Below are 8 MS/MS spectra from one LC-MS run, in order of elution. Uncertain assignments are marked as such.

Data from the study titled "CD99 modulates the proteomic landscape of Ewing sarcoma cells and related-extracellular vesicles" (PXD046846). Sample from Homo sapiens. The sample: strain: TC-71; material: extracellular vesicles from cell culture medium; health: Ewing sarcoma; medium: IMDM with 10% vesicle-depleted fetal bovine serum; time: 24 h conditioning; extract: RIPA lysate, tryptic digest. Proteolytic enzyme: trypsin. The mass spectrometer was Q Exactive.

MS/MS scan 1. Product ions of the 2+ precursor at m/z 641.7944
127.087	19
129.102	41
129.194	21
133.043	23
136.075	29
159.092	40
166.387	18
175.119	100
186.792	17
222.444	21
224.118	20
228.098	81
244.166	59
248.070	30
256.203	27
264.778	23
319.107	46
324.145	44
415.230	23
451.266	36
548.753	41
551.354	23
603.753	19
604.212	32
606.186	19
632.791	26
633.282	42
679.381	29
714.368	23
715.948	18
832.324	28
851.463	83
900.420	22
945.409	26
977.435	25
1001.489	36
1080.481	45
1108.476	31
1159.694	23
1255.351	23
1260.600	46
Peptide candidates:
- WHEEVEIYR and a sodium ion in place of a proton (+21.982 Da), position not fixed by the fragments	90%
Source protein: Apolipoprotein A-I (APOA1, P15497) | Neutral mass: 1281.574 Da
Explained peaks:
| m/z | ion |
|---|---|
| 136.075 | immonium Y |
| 159.092 | immonium W |
| 175.119 | y1 |
| 324.145 | b2 |
| 451.266 | y3 |
| 548.753 | y8 2+ |
| 604.212 | b4 |
| 632.791 | p-H2O 2+ |
| 633.282 | p-NH3 2+ |
| 679.381 | y5 |
| 832.324 | b6 |
| 945.409 | b7 |
| 1080.481 | a8 |
| 1108.476 | b8 |

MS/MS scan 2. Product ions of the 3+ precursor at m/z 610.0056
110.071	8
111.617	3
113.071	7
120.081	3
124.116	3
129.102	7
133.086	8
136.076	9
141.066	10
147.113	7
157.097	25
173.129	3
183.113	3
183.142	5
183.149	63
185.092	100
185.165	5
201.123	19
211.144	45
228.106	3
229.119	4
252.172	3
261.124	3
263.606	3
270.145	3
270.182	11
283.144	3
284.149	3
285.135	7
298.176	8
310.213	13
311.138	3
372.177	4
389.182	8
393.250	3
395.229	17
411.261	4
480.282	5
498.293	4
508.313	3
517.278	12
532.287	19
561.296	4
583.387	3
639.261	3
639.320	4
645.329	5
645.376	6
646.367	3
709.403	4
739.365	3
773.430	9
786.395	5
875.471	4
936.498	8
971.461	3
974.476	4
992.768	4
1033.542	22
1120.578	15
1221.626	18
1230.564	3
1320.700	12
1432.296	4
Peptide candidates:
- [Delta:H(2)C(2)]-TGIPIVTSPYQIHFTK	80%
Neutral mass: 1826.995 Da
Explained peaks:
| m/z | ion |
|---|---|
| 110.071 | immonium H |
| 120.081 | immonium F |
| 129.102 | y1-H2O |
| 136.076 | immonium Y |
| 147.113 | y1 |
| 157.097 | a2 |
| 173.129 | int. VT-CO |
| 183.113 | int. VT-H2O |
| 183.149 | int. IP-CO |
| 185.092 | b2 |
| 201.123 | int. VT |
| 211.144 | int. IP |
| 261.124 | int. PY |
| 270.182 | a3 |
| 285.135 | int. HF |
| 298.176 | b3 |
| 310.213 | int. PIV |
| 389.182 | int. PYQ |
| 395.229 | b4 |
| 411.261 | int. PIVT |
| 498.293 | int. PIVTS |
| 508.313 | b5 |
| 517.278 | y8 2+ |
| 532.287 | y4 |
| 645.376 | y5 |
| 773.430 | y6 |
| 786.395 | int. PYQIHF |
| 936.498 | y7 |
| 1033.542 | y8 |
| 1120.578 | y9 |
| 1221.626 | y10 |
| 1320.700 | y11 |

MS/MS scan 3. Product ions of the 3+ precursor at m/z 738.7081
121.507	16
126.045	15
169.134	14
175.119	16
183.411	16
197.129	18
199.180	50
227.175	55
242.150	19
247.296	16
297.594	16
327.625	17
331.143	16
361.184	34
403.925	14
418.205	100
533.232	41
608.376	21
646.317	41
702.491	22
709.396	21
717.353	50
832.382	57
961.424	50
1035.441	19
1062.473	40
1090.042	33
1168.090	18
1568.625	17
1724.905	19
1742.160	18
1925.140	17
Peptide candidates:
- ILLQGTPVAQMTEDAIDGE[Carbamidomethyl]R	60%
- ILLQGTPVAQMTEDAID[Carbamidomethyl]GER	10%
Neutral mass: 2213.102 Da
Explained peaks for the first candidate:
| m/z | ion |
|---|---|
| 169.134 | int. PV-CO |
| 175.119 | y1 |
| 197.129 | int. PV |
| 199.180 | a2 |
| 227.175 | b2 |
| 242.150 | int. LQ |
| 331.143 | int. AQM |
| 361.184 | y2 |
| 418.205 | y3 |
| 533.232 | y4 |
| 608.376 | b6-H2O |
| 646.317 | y5 |
| 717.353 | y6 |
| 832.382 | y7 |
| 961.424 | y8 |
| 1062.473 | y9 |

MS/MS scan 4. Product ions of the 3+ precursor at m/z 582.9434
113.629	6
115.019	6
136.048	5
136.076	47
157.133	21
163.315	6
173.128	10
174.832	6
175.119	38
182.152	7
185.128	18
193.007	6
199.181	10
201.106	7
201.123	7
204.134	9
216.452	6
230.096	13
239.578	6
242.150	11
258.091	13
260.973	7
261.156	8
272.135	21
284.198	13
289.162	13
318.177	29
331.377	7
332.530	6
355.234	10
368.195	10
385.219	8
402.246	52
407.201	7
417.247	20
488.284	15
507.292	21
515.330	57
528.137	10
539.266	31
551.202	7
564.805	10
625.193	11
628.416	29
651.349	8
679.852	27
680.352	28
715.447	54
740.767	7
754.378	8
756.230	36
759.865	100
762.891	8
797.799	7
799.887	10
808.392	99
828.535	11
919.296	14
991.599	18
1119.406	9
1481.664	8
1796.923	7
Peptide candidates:
- MPC[Carbamidomethyl]TEDYLSLILNR + a sodium ion in place of a proton (+21.982 Da) (site open)	90%
Source protein: Albumin (ALB, P02769) | Neutral mass: 1745.808 Da
Explained peaks:
| m/z | ion |
|---|---|
| 136.076 | immonium Y |
| 173.128 | int. LS-CO |
| 175.119 | y1 |
| 201.106 | a2 |
| 201.123 | int. LS |
| 230.096 | int. PC[Carbamidomethyl]-CO |
| 258.091 | int. PC[Carbamidomethyl] |
| 272.135 | y2-NH3 |
| 289.162 | y2 |
| 385.219 | y3-NH3 |
| 402.246 | y3 |
| 515.330 | y4 |
| 528.137 | int. C[Carbamidomethyl]TED[Cation:Na] |
| 539.266 | y13 3+ |
| 564.805 | y9 2+ |
| 625.193 | int. PC[Carbamidomethyl]TED[Cation:Na] |
| 628.416 | y5 |
| 679.852 | y11 2+ |
| 680.352 | y11 2+ M+1 |
| 715.447 | y6 |
| 756.230 | b6 |
| 759.865 | y12 2+ |
| 799.887 | y13-NH3 2+ |
| 808.392 | y13 2+ |
| 828.535 | y7 |
| 919.296 | b7 |
| 991.599 | y8 |
| 1119.406 | b9 |

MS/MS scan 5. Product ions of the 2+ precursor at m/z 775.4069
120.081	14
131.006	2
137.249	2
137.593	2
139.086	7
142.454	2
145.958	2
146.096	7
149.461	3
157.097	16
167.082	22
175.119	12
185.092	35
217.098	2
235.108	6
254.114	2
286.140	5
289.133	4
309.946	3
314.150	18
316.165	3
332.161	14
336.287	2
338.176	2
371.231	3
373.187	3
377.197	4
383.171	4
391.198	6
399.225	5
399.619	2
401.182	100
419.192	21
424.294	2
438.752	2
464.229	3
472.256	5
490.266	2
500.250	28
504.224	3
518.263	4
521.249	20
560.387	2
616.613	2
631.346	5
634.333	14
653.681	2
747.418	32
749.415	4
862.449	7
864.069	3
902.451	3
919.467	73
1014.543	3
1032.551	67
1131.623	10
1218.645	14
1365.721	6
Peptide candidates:
- [Delta:H(2)C(2)]-ASFSVLGDILGSAMR	85%
Theoretical neutral mass: 1548.7970 Da | Share of listed intensity explained: 89% | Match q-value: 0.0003 | Source protein: Alpha-2-macroglobulin (A2M, Q7SIH1) | Neutral mass: 1548.799 Da
Explained peaks:
| m/z | ion |
|---|---|
| 120.081 | immonium F |
| 157.097 | a2 |
| 167.082 | b2-H2O |
| 175.119 | y1 |
| 185.092 | b2 |
| 217.098 | int. SF-H2O |
| 235.108 | int. SF |
| 286.140 | int. LGD |
| 289.133 | y2-NH3 |
| 314.150 | b3-H2O |
| 332.161 | b3 |
| 371.231 | int. ILGS |
| 377.197 | y3 |
| 391.198 | a4 |
| 399.225 | int. LGDI |
| 401.182 | b4-H2O |
| 419.192 | b4 |
| 464.229 | y4 |
| 490.266 | a5 |
| 500.250 | b5-H2O |
| 504.224 | y5-NH3 |
| 518.263 | b5 |
| 521.249 | y5 |
| 631.346 | b6 |
| 634.333 | y6 |
| 747.418 | y7 |
| 862.449 | y8 |
| 919.467 | y9 |
| 1014.543 | y10-H2O |
| 1032.551 | y10 |
| 1131.623 | y11 |
| 1218.645 | y12 |
| 1365.721 | y13 |

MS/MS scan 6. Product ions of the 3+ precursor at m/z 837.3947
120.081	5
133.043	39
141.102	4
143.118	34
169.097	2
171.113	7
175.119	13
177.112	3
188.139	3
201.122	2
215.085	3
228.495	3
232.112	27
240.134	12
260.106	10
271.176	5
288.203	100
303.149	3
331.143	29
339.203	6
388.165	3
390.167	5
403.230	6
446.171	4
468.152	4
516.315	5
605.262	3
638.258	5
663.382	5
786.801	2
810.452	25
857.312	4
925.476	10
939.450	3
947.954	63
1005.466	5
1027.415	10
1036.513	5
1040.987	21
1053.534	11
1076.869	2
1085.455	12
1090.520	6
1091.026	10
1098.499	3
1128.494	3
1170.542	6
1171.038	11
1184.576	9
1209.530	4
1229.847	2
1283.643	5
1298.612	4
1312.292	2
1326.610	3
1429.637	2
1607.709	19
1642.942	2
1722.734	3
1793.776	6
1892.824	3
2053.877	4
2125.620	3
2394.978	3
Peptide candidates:
- GIC[Carbamidomethyl]VADPYEVTVMQDFFIDLR, carrying a sodium ion in place of a proton (+21.982 Da) at an undetermined site	90%
Source protein: Complement C3 (C3, Q2UVX4) | Neutral mass: 2509.162 Da
Explained peaks:
| m/z | ion |
|---|---|
| 120.081 | immonium F |
| 133.043 | immonium C(cam) |
| 143.118 | a2 |
| 171.113 | b2 |
| 175.119 | y1 |
| 201.122 | int. VT |
| 232.112 | int. C[Carbamidomethyl]V-CO |
| 260.106 | int. C[Carbamidomethyl]V |
| 271.176 | y2-NH3 |
| 288.203 | y2 |
| 303.149 | a3 |
| 331.143 | b3 |
| 403.230 | y3 |
| 446.171 | int. C[Carbamidomethyl]VAD |
| 516.315 | y4 |
| 663.382 | y5 |
| 810.452 | y6 |
| 925.476 | y7 |
| 939.450 | y15-NH3 2+ |
| 947.954 | y15 2+ |
| 1005.466 | y16 2+ |
| 1027.415 | b9 |
| 1036.513 | y8-NH3 |
| 1040.987 | y17 2+ |
| 1053.534 | y8 |
| 1090.520 | y18 2+ |
| 1091.026 | y18 2+ M+1 |
| 1170.542 | y19 2+ |
| 1171.038 | y19 2+ M+1 |
| 1184.576 | y9 |
| 1209.530 | b11-H2O |
| 1283.643 | y10 |
| 1298.612 | a12 |
| 1326.610 | b12 |

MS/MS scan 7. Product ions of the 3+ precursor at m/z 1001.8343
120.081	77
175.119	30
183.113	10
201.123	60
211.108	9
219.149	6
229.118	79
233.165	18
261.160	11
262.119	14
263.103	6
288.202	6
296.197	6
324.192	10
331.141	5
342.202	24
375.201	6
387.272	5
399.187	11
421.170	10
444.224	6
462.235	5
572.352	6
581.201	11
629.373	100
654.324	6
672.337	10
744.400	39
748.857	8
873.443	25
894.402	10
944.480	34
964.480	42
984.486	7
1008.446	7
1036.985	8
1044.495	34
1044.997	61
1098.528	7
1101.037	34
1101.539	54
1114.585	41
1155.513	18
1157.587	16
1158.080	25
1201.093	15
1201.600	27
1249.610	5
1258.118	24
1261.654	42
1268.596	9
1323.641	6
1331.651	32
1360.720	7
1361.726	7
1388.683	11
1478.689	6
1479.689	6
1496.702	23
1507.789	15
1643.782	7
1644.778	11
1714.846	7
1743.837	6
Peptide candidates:
- EVIFNSLLC[Carbamidomethyl]PSVDFVFLGAEDGGQVLR with a sodium ion in place of a proton (+21.982 Da); the site is not settled	90%
Source protein: Alpha-2-macroglobulin (A2M, Q7SIH1) | Neutral mass: 3002.481 Da
Explained peaks:
| m/z | ion |
|---|---|
| 120.081 | immonium F |
| 175.119 | y1 |
| 201.123 | a2 |
| 211.108 | b2-H2O |
| 229.118 | b2 |
| 233.165 | int. IF-CO |
| 261.160 | int. IF |
| 262.119 | int. FN |
| 288.202 | y2 |
| 324.192 | b3-H2O |
| 342.202 | b3 |
| 375.201 | int. IFN |
| 387.272 | y3 |
| 421.170 | int. PSVD[Cation:Na] |
| 462.235 | int. IFNS |
| 572.352 | y5 |
| 629.373 | y6 |
| 672.337 | b6-H2O |
| 744.400 | y7 |
| 873.443 | y8 |
| 944.480 | y9 |
| 964.480 | y18 2+ |
| 1044.495 | y19 2+ |
| 1044.997 | y19 2+ M+1 |
| 1101.037 | y20 2+ |
| 1101.539 | y20 2+ M+1 |
| 1114.585 | y11 |
| 1157.587 | y21 2+ |
| 1158.080 | y21 2+ M+1 |
| 1201.093 | y22 2+ |
| 1201.600 | y22 2+ M+1 |
| 1249.610 | y23-NH3 2+ |
| 1258.118 | y23 2+ |
| 1261.654 | y12 |
| 1331.651 | y24 2+ |
| 1360.720 | y13 |
| 1361.726 | y13 M+1 |
| 1478.689 | b13-H2O |
| 1479.689 | b13-NH3 |
| 1496.702 | b13 |
| 1507.789 | y14 |
| 1643.782 | b14 |
| 1644.778 | b14 M+1 |

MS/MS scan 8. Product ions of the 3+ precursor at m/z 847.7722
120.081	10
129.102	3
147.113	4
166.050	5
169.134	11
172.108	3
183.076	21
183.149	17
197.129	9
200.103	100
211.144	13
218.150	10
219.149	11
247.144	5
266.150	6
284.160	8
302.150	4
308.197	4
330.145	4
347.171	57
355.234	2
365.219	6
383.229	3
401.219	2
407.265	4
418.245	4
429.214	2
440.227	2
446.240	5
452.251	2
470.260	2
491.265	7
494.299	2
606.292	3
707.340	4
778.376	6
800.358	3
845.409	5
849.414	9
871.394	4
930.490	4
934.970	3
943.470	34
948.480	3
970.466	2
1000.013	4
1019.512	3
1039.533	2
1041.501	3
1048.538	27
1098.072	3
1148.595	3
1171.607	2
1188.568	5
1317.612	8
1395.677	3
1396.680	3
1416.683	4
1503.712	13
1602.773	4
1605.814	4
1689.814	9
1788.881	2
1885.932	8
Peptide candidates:
- AQFVPLPVSVSVEFAVAATDC[Carbamidomethyl]IAK with a sodium ion in place of a proton (+21.982 Da) (unlocalised)	90%
Source protein: Alpha-2-HS-glycoprotein (AHSG, P12763) | Neutral mass: 2540.295 Da
Explained peaks:
| m/z | ion |
|---|---|
| 120.081 | immonium F |
| 129.102 | y1-H2O |
| 147.113 | y1 |
| 169.134 | int. VP-CO |
| 172.108 | a2 |
| 183.076 | b2-NH3 |
| 183.149 | int. PL-CO |
| 197.129 | int. VP |
| 200.103 | b2 |
| 211.144 | int. PL |
| 218.150 | y2 |
| 219.149 | int. FV-CO |
| 247.144 | int. FV |
| 266.150 | int. PVS-H2O |
| 284.160 | int. PVS |
| 308.197 | int. PLP |
| 330.145 | b3-NH3 |
| 347.171 | b3 |
| 383.229 | int. PVSV |
| 407.265 | int. VPLP |
| 418.245 | a4 |
| 429.214 | b4-NH3 |
| 446.240 | b4 |
| 470.260 | int. PVSVS |
| 491.265 | y4 |
| 494.299 | int. PLPVS |
| 606.292 | y5 |
| 707.340 | y6 |
| 778.376 | y7 |
| 845.409 | y16 2+ |
| 849.414 | y8 |
| 943.470 | y18 2+ |
| 948.480 | y9 |
| 1000.013 | y19 2+ |
| 1019.512 | y10 |
| 1039.533 | y20-H2O 2+ |
| 1048.538 | y20 2+ |
| 1098.072 | y21 2+ |
| 1171.607 | y22 2+ |
| 1317.612 | y12 |
| 1416.683 | y13 |
| 1503.712 | y14 |
| 1602.773 | y15 |
| 1689.814 | y16 |
| 1788.881 | y17 |
| 1885.932 | y18 |